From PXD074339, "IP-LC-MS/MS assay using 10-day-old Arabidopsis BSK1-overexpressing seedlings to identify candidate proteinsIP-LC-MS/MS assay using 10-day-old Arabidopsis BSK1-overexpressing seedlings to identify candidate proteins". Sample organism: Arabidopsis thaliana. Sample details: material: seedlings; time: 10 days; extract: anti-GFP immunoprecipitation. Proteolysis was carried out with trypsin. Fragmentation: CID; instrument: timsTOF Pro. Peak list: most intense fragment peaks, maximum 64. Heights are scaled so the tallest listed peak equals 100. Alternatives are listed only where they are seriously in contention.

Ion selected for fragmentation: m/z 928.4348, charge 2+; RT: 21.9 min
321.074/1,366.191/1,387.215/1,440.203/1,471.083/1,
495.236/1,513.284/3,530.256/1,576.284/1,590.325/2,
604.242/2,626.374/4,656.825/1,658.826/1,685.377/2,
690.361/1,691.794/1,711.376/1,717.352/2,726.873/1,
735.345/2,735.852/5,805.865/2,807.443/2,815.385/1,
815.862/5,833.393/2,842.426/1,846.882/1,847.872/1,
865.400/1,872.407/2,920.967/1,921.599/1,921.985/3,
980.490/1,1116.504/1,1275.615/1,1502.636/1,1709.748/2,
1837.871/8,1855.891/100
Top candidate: IIC[Carbamidomethyl]C[Carbamidomethyl]GIC[Carbamidomethyl]HTDLHQTK
How sure: 90%
Modifications: carbamidomethylation on C3, carbamidomethylation on C4 and carbamidomethylation on C7
Chemical formula: C76H126N24O24S3
Precursor error: +0.6 ppm
Explained intensity: 66%
Cleavages seen: 6 of 14
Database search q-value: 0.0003
From protein: Cinnamyl alcohol dehydrogenase 5 (CAD5, O49482)
Protein positions: 41-55
Species: Arabidopsis thaliana
Neutral mass: 1854.855 Da
Labelled peaks:
387.215 b3
513.284 y4
626.374 y5
717.352 b6
735.345 y12^2+
842.426 y7
846.882 b14-NH3^2+
1709.748 b14
1855.891 parent